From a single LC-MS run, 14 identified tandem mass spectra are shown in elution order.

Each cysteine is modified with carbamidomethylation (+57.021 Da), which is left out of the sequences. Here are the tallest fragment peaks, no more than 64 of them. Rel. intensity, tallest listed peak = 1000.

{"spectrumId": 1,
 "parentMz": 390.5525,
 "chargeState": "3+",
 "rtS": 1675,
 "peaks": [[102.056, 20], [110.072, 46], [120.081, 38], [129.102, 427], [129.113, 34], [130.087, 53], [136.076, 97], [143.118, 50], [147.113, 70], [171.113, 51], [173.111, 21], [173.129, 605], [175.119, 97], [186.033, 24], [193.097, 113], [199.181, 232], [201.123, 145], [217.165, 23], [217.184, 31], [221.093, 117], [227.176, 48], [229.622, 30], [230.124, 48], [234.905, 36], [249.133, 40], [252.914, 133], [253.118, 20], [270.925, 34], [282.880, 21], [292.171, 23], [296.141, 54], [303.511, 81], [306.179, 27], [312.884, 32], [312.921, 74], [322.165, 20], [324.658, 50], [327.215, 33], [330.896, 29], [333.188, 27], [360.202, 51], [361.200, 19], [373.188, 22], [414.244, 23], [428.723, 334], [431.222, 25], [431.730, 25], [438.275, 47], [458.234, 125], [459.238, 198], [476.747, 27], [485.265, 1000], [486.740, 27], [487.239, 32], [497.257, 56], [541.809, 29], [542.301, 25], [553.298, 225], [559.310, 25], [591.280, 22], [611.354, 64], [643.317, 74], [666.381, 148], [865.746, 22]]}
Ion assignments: y1 (175.119), y5 (643.317), y5^2 (322.165), y7^2 (428.723), y8^2 (485.265), y9^2 (541.809), b2 (201.123), y8-17^2 (476.747), a2 (173.129), internal-IG-28 (143.118), internal-IG (171.113), internal-LI-28 (199.181), internal-LI (227.176), internal-IGR (327.215), imm. E (102.056), imm. R (129.113)
Likeliest peptide: SLIGRPENQR
Certainty: 95%
Cleavages seen: 5 of 9
Neutral mass: 1168.636 Da
Residues the ladder does not order: G4-R5, P6-Q9

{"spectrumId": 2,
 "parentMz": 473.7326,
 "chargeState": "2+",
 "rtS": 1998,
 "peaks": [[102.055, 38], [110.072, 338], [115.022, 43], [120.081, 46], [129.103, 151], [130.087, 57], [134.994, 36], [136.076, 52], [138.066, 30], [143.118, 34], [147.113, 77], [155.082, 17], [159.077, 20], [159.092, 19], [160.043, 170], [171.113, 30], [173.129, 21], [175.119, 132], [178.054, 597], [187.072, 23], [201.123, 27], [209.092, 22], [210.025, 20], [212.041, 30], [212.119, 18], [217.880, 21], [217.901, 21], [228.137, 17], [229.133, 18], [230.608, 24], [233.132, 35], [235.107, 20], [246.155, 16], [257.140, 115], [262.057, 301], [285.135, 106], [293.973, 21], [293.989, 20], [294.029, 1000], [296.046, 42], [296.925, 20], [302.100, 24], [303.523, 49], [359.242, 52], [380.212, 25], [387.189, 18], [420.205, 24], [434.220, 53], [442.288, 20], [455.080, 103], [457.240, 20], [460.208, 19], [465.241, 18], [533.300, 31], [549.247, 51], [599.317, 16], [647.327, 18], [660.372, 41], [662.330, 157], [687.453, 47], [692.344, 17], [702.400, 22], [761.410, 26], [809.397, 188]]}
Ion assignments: y1 (175.119), y3 (434.220), y4 (549.247), y5 (662.330), y6 (809.397), b2 (285.135), b3-18 (380.212), a2 (257.140), imm. H (110.072), imm. F (120.081)
Likeliest peptide: HFLDCVR
Certainty: 98%
Cleavages seen: 5 of 6
Neutral mass: 945.451 Da
Residues the ladder does not order: C5-V6

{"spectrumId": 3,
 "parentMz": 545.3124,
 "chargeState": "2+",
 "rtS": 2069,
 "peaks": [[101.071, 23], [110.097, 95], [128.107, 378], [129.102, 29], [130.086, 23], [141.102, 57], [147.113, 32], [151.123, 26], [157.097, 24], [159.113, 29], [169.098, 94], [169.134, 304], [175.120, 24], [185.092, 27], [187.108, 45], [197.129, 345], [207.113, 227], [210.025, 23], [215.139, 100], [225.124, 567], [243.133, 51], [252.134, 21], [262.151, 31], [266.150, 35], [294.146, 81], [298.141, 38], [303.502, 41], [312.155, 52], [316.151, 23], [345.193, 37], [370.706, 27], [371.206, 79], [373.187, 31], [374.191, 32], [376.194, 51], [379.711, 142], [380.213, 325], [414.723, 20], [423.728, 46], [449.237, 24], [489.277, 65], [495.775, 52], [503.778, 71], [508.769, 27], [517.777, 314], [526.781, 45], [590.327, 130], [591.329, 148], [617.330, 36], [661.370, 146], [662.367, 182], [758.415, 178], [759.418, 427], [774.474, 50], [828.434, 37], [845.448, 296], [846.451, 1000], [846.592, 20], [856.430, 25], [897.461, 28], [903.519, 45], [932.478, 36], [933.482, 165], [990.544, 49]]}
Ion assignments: y1 (147.113), y7 (774.474), y8 (903.519), y9 (990.544), y9^2 (495.775), b2 (187.108), b3 (316.151), y1-18 (129.102), y1-17 (130.086), b2-18 (169.098), b3-18 (298.141), a2 (159.113)
Likeliest peptide: VSELADLSKK
Certainty: 90%
Cleavages seen: 4 of 9
Neutral mass: 1088.610 Da
Residues the ladder does not order: L4-K9

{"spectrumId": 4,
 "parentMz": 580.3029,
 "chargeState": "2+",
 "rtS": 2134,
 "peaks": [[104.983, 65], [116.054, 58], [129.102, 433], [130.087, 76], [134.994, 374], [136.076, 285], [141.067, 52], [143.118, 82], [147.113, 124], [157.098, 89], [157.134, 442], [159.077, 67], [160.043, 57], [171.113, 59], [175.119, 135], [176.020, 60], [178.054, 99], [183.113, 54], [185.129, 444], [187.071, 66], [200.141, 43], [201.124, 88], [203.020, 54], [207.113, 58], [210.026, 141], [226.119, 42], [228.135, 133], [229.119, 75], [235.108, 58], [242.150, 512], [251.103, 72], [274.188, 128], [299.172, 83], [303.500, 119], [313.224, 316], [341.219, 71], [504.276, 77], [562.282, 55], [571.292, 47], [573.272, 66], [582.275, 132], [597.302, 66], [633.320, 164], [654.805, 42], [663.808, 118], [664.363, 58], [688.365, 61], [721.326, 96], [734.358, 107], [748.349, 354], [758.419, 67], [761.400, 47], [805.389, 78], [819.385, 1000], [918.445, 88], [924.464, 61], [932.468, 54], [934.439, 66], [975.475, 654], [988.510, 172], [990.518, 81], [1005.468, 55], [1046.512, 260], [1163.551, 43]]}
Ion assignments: y1 (175.119), y2 (274.188), y4 (504.276), y5 (633.320), y6 (748.349), y7 (819.385), y8 (918.445), y9 (975.475), y10 (1046.512), b2 (185.129), b3 (242.150), b4 (341.219), a2 (157.134), a4 (313.224), prec-18^2 (571.292), internal-GV-28 (129.102), internal-VA-28 (143.118), internal-GV (157.098), internal-VA (171.113), internal-EV-28 (201.124), internal-AGV (228.135), internal-EV (229.119), internal-AGVA (299.172)
Likeliest peptide: IAGVADETEVR
Certainty: 99%
Cleavages seen: 9 of 10
Neutral mass: 1158.591 Da
Residues the ladder does not order: T8-E9
Probable second peptide in the scan: ADIDYGTAEAHTTYGR (3+), giving b2 (187.071), y5 (597.302), y6 (734.358), y8 (934.439), y11 (1163.551)

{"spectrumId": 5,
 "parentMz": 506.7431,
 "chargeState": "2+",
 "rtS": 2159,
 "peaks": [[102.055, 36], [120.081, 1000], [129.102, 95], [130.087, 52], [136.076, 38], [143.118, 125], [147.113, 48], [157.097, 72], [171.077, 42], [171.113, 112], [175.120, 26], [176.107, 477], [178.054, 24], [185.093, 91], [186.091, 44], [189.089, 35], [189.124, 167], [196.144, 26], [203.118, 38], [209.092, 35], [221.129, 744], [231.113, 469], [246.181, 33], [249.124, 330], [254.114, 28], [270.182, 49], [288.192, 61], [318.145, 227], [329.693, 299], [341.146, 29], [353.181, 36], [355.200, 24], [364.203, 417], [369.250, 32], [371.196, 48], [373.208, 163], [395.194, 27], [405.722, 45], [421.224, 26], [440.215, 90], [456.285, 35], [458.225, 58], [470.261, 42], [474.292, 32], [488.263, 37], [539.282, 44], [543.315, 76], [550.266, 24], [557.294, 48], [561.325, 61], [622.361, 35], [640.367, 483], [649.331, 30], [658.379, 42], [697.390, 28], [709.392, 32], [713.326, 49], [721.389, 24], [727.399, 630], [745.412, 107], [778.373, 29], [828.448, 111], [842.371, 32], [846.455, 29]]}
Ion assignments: y1 (175.120), y3 (421.224), y4 (550.266), y5 (713.326), y6 (842.371), b2 (171.113), y5-64 (649.331), y6-64 (778.373), a2 (143.118), imm. E (102.055), imm. Y (136.076)
Likeliest peptide: GLEYEVM[Oxidation]R
Certainty: 90%
Cleavages seen: 5 of 7
Neutral mass: 1011.472 Da
Residues the ladder does not order: G1-L2, V6-M7

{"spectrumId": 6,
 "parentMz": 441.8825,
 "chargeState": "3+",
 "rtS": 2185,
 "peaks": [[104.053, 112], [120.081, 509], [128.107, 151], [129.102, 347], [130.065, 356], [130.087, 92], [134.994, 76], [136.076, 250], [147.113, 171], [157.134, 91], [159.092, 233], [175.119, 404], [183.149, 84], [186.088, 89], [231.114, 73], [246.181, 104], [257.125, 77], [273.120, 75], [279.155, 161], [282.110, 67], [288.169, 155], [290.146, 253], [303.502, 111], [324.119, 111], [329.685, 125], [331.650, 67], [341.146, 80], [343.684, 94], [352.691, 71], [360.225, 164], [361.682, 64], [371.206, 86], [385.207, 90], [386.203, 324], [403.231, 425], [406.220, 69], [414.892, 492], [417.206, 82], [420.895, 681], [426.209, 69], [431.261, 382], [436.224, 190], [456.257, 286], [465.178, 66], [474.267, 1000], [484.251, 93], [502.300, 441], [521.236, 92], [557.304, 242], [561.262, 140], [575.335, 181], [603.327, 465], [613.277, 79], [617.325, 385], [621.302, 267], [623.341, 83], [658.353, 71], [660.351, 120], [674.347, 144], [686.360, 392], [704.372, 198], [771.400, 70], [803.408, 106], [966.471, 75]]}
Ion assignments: y1 (147.113), y2 (246.181), y3 (360.225), y4 (431.261), y5 (502.300), y6 (617.325), y7 (803.408), y8 (966.471), b4 (521.236), y1-18 (129.102), y1-17 (130.087), b3-17 (341.146), internal-AAN (257.125), internal-YWD (465.178), imm. Y (136.076), imm. W (159.092)
Likeliest peptide: NDKYWDAANVK
Certainty: 99%
Cleavages seen: 8 of 10
Neutral mass: 1322.626 Da
Residues the ladder does not order: N1-K3

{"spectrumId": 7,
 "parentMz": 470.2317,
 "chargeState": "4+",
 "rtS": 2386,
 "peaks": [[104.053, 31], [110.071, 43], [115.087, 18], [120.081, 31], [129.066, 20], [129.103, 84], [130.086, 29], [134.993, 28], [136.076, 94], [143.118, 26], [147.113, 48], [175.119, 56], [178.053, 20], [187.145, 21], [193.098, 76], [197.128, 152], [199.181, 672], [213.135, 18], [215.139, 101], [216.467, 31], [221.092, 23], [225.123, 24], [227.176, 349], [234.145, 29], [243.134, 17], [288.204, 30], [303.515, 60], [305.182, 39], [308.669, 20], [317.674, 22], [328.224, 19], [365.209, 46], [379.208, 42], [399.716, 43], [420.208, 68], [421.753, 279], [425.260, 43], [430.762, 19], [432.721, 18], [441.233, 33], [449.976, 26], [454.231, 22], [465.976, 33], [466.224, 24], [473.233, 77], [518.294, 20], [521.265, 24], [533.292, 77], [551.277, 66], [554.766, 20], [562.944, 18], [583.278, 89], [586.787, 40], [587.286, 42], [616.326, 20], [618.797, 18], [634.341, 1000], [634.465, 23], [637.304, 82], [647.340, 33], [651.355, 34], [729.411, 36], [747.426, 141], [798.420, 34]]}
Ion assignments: y1 (175.119), y2 (288.204), y3 (425.260), y3^2 (213.135), y8^2 (521.265), y9^2 (586.787), y10^2 (637.304), b9^2 (554.766), b5-18 (587.286), prec-64^4 (454.231), prec-17^4 (465.976), imm. M (104.053), imm. H (110.071), prec-17^4 13C (466.224)
Likeliest peptide: KM[Oxidation]ESLTMDRDVMHLR
Certainty: 90%
Cleavages seen: 7 of 14
Neutral mass: 1876.898 Da
Residues the ladder does not order: K1-L5, D8-R9, D10-M12

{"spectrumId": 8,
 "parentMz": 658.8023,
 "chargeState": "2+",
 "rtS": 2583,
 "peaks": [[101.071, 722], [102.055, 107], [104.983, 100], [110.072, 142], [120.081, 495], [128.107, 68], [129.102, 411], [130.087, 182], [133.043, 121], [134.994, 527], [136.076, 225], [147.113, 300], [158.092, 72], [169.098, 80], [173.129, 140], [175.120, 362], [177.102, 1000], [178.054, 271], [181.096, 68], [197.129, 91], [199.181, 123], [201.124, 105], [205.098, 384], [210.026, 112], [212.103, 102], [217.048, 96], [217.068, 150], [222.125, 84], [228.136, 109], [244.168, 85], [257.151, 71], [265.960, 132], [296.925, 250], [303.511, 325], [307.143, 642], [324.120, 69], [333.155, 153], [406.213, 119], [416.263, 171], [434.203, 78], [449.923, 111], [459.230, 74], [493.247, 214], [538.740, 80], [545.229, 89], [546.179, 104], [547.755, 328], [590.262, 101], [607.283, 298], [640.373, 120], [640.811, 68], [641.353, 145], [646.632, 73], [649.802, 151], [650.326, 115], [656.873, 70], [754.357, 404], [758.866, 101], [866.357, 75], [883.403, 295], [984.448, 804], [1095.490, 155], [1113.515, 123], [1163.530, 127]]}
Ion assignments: y1 (147.113), y2 (307.143), y3 (406.213), y4 (493.247), y5 (607.283), y6 (754.357), y7 (883.403), y8 (984.448), b2 (205.098), b3 (333.155), b4 (434.203), y1-18 (129.102), y1-17 (130.087), y5-17 (590.262), y9-17 (1095.490), y9-18^2 (547.755), b5-18 (545.229), a2 (177.102), prec-18^2 (649.802), imm. Q (101.071), imm. E (102.055), imm. F (120.081), imm. C(cam) (133.043)
Likeliest peptide: GFQTEFNSVCK
Certainty: 99%
Cleavages seen: 9 of 10
Neutral mass: 1315.590 Da
Residues the ladder does not order: G1-F2

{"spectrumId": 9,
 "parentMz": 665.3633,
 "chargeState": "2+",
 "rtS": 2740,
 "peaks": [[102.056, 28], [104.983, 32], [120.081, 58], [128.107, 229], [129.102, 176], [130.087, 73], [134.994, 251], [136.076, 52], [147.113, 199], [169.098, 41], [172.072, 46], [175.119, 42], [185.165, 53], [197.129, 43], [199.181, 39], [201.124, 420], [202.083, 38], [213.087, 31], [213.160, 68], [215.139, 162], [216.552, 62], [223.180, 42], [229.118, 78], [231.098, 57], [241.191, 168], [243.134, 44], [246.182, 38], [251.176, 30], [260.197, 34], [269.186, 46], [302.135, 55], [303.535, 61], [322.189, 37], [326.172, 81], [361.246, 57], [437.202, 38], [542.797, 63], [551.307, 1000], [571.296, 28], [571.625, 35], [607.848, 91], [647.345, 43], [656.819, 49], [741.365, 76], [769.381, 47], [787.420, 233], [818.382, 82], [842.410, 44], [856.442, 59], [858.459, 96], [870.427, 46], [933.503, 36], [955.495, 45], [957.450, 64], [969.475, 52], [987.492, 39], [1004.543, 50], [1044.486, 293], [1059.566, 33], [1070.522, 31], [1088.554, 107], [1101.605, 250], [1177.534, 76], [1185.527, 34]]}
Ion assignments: y1 (147.113), y2 (260.197), y3 (361.246), y8 (933.503), y9 (1004.543), y10 (1101.605), y10^2 (551.307), y11^2 (607.848), b2 (229.118), b3 (326.172), b9 (969.475), b10 (1070.522), y1-18 (129.102), y1-17 (130.087), y10-17^2 (542.797), a2 (201.124), internal-PA (169.098), internal-TL-18 (197.129), internal-TL (215.139), imm. F (120.081)
Likeliest peptide: DIPAFRPGDTLK
Certainty: 99%
Cleavages seen: 7 of 11
Neutral mass: 1328.712 Da
Residues the ladder does not order: F5-D9

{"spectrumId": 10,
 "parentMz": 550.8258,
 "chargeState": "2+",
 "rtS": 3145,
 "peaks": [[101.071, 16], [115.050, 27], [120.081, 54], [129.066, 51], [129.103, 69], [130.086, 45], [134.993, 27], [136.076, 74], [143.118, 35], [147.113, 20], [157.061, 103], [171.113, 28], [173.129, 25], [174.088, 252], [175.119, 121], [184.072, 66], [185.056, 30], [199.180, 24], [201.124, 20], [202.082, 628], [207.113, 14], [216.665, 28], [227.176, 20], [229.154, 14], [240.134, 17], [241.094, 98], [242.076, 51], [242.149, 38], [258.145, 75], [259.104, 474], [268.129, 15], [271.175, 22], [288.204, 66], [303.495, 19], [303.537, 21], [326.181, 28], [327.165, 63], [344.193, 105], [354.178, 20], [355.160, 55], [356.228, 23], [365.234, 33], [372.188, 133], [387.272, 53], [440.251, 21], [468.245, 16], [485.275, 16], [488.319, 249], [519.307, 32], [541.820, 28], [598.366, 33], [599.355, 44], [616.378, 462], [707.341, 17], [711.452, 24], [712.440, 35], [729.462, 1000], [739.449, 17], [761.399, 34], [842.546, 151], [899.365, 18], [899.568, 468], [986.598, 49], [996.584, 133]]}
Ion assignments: y1 (175.119), y2 (288.204), y3 (387.272), y4 (488.319), y5 (616.378), y6 (729.462), y6^2 (365.234), y7 (842.546), y8 (899.568), y9 (986.598), b2 (202.082), b3 (259.104), b4 (372.188), b5 (485.275), y2-17 (271.175), y5-18 (598.366), y5-17 (599.355), y6-18 (711.452), y6-17 (712.440), y6-18^2 (356.228), b2-18 (184.072), b2-17 (185.056), b3-18 (241.094), b3-17 (242.076), b4-18 (354.178), b4-17 (355.160), b5-17 (468.245), a2 (174.088), a4 (344.193), prec-18^2 (541.820), internal-GI-28 (143.118), internal-GI (171.113), internal-TV-28 (173.129), internal-IL-28 (199.180), internal-TV (201.124), internal-IL (227.176), internal-SGI-18 (240.134), internal-LQ (242.149), internal-SGI (258.145), imm. Q (101.071)
Likeliest peptide: NSGILQTVLR
Certainty: 99%
Cleavages seen: 9 of 9
Neutral mass: 1099.637 Da
Residues the ladder does not order: none

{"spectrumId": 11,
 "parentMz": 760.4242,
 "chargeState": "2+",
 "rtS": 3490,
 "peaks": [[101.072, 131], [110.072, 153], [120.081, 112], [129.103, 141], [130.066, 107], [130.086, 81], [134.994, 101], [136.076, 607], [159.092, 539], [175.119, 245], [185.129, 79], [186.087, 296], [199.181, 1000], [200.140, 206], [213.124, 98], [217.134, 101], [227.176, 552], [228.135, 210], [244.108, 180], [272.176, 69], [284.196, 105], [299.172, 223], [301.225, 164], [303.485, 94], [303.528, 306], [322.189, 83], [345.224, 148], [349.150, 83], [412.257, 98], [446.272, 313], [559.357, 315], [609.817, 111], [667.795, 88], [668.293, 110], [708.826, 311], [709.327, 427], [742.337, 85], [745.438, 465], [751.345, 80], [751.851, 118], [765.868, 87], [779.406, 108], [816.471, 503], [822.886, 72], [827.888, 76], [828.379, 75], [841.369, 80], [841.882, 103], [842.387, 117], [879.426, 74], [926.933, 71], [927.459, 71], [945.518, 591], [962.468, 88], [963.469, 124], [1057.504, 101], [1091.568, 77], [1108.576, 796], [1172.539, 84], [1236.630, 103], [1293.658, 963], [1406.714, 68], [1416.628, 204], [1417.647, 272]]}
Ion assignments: y1 (175.119), y3 (345.224), y4 (446.272), y5 (559.357), y6 (745.438), y7 (816.471), y8 (945.518), y9 (1108.576), y10 (1236.630), y11 (1293.658), b2 (227.176), b3 (284.196), b4 (412.257), y10-18^2 (609.817), a2 (199.181), internal-GQ (186.087), internal-LGQ (299.172), internal-GQY (349.150), imm. Q (101.072), imm. Y (136.076), imm. W (159.092)
Likeliest peptide: ILGQYEAWITGIR
Certainty: 90%
Cleavages seen: 10 of 12
Neutral mass: 1518.834 Da
Residues the ladder does not order: G11-I12

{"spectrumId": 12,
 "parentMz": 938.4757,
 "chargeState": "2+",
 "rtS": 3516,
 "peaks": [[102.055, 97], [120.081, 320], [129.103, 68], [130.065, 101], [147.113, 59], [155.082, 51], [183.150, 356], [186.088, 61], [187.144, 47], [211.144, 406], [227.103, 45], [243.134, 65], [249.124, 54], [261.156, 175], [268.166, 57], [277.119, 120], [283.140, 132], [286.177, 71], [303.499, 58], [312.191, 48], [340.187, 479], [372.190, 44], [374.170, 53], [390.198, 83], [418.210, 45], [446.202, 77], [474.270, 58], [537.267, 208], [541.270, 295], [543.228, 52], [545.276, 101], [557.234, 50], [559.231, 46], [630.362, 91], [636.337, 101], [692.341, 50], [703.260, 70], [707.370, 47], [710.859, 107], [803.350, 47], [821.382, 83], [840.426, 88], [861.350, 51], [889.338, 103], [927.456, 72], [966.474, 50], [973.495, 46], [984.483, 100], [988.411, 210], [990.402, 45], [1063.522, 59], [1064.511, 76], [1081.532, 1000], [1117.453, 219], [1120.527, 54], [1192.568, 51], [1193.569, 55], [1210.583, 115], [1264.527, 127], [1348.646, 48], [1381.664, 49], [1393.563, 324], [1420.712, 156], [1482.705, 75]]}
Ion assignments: y4 (474.270), y6 (630.362), y9 (973.495), y10 (1120.527), y12 (1348.646), b3 (286.177), b3-18 (268.166), imm. E (102.055)
Likeliest peptide: AITIEDLM[Oxidation]DEVGVDAIR
Certainty: 90%
Cleavages seen: 6 of 16
Neutral mass: 1874.937 Da
Residues the ladder does not order: A1-T3, I4-E5, D6-L7, D9-V11, G12-V13, D14-R17

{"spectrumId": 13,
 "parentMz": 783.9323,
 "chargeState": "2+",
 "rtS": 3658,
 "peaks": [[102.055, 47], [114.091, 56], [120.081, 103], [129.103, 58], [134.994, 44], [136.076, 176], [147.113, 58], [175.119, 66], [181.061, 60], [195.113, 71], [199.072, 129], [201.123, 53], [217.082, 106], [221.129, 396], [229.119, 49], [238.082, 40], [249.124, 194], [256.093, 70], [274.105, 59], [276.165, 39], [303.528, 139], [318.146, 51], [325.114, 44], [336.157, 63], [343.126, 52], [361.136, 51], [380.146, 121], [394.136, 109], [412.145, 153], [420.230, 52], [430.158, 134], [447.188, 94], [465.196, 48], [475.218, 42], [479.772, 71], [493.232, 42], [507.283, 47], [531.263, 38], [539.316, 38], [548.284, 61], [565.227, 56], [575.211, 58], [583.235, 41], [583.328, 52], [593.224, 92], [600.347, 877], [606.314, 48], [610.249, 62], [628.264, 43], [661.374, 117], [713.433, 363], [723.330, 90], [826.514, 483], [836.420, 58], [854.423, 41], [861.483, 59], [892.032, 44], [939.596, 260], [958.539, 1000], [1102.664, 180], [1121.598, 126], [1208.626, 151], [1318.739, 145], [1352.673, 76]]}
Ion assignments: y1 (175.119), y2 (276.165), y5 (600.347), y6 (713.433), y7 (826.514), y8 (939.596), y9 (1102.664), y11 (1318.739), b2 (249.124), b3 (336.157), b4 (465.196), b5 (628.264), b7 (854.423), y5-17 (583.328), b3-18 (318.146), b4-18 (447.188), b5-18 (610.249), b6-18 (723.330), b7-18 (836.420), a2 (221.129), internal-SE-18 (199.072), internal-SE (217.082), internal-SEY (380.146), internal-SEYL (493.232), imm. E (102.055), imm. F (120.081), imm. Y (136.076)
Likeliest peptide: TFSEYLLIPNLTR
Certainty: 99%
Cleavages seen: 9 of 12
Neutral mass: 1565.850 Da
Residues the ladder does not order: T1-F2, P9-L11

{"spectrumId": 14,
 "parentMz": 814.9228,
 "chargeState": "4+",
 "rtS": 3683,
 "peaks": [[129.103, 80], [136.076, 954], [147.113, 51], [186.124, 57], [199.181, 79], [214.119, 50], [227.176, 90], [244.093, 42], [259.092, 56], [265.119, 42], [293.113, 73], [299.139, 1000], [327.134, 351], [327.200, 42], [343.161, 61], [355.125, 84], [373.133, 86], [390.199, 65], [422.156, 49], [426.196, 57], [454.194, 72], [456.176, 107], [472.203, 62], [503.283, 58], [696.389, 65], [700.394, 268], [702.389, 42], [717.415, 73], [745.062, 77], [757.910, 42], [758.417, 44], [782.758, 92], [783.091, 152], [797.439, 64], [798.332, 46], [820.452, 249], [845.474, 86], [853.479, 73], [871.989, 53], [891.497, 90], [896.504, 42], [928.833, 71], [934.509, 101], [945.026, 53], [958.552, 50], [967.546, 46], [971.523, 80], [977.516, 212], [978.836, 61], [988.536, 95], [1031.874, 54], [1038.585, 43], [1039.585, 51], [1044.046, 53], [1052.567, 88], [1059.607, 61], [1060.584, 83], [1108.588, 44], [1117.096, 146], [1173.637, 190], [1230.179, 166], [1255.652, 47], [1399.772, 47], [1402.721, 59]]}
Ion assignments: y1 (147.113), y3 (390.199), y4 (503.283), y6 (717.415), y7 (845.474), y8 (958.552), y9 (1059.607), y12 (1399.772), y12^2 (700.394), y13^2 (757.910), y16^2 (945.026), y17^2 (988.536), y18^2 (1052.567), y19^2 (1117.096), y19^3 (745.062), y20^2 (1173.637), y20^3 (782.758), y21^2 (1230.179), y21^3 (820.452), y22^3 (853.479), y23^3 (891.497), y24^3 (934.509), y25^3 (977.516), y26^3 (1031.874), b2 (327.134), b3 (456.176), b6 (798.332), y1-18 (129.103), y18-17^2 (1044.046), y19-17^2 (1108.588), a2 (299.139), internal-NV-28 (186.124), internal-LL-28 (199.181), internal-NV (214.119), internal-LL (227.176), internal-EN (244.093), internal-EE (259.092), internal-YE-28 (265.119), internal-YE (293.113), internal-ENV (343.161), internal-EEN-18 (355.125), internal-EEN (373.133), internal-YEE (422.156), internal-EENV (472.203), imm. Y (136.076), y13^2 13C (758.417), y20^3 13C (783.091)
Likeliest peptide: YYEENVLLEQSFVKDPDKTIQTLLNEK
Certainty: 99%
Cleavages seen: 20 of 26
Neutral mass: 3255.662 Da
Residues the ladder does not order: F12-K14, P16-K18, T22-L23, N25-E26

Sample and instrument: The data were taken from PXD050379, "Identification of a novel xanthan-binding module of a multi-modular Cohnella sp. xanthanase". In terms of species, the sample is from Cohnella sp. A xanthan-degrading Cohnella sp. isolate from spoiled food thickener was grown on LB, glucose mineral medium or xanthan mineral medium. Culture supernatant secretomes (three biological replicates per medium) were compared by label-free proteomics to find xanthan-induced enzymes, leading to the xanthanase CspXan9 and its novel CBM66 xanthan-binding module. The sample: strain: 56 VKM B-36720; genome: JAZDQE000000000; material: culture supernatant (secretome); extract: in-gel tryptic digest. Protease for the digest: trypsin. Instrument used: Q Exactive HF. Fragmentation used: HCD.